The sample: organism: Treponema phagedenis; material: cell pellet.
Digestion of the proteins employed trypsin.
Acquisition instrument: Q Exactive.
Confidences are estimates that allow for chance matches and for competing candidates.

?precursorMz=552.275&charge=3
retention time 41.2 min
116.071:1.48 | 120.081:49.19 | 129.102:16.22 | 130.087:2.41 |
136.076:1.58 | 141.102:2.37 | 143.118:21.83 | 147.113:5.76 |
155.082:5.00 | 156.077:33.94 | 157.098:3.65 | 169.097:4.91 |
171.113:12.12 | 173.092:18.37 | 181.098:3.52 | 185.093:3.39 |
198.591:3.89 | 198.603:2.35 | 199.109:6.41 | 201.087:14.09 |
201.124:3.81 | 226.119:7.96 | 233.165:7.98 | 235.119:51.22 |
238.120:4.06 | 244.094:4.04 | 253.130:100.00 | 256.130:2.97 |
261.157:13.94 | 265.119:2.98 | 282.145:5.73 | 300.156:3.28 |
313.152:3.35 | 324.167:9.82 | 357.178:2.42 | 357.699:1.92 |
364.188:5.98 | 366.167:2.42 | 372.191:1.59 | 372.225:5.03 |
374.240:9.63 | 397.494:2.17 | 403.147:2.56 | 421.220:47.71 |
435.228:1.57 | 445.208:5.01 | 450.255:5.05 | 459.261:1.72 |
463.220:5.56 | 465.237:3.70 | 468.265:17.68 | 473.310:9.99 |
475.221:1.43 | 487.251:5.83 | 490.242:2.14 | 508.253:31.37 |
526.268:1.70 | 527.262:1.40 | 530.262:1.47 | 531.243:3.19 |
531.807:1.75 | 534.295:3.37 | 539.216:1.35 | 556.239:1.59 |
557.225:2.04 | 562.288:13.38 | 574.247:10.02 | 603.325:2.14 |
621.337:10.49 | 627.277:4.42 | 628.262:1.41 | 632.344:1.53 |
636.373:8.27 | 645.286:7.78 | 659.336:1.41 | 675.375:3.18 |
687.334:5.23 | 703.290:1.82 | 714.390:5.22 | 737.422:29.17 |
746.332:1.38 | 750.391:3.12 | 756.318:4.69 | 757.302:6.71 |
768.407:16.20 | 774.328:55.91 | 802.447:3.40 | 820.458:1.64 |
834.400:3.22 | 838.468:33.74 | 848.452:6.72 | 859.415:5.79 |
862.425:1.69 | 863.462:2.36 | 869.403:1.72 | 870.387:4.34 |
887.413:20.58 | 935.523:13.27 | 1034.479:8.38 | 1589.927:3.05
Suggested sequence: AESDKNEIFLSPAPH
Probability: 0.99
Formula: C73H111N19O25 | Bond coverage: 12 of 14 | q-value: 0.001 | Source protein: Ion-translocating oxidoreductase complex subunit D (rnfD, A0A0B7GUH1) | Termini: one end was not made by the enzyme | Residues whose order the peaks leave open: A1-E2, S3-D4
Ion assignments:
- y2, 253.130
- b7, 774.328
- y2-H2O, 235.119
- imm F, 120.081
- y4, 421.220
- y1, 156.077
- y5, 508.253
- b8, 887.413
- a2, 173.092
- y7, 768.407
- b2, 201.087
- y6, 621.337
- y3, 324.167
- b9, 1034.479
- b6, 645.286
- b7-NH3, 757.302
- a8, 859.415
- SDKN internal, 445.208
- PA internal, 169.097
- b7-H2O, 756.318
- b6-H2O, 627.277
- b8-NH3, 870.387
- SPA-H2O internal, 238.120
- NE internal, 244.094
- LS internal, 201.124
- SP-CO internal, 157.098
- SP internal, 185.093
- b5, 531.243
- y7-H2O, 750.391
- SPA internal, 256.130
- b4, 403.147
- NEI internal, 357.178
- PA-CO internal, 141.102
- y6-H2O, 603.325
- y5-H2O, 490.242
- b8-H2O, 869.403
- KNE internal, 372.191
- b6-NH3, 628.262
- a7, 746.332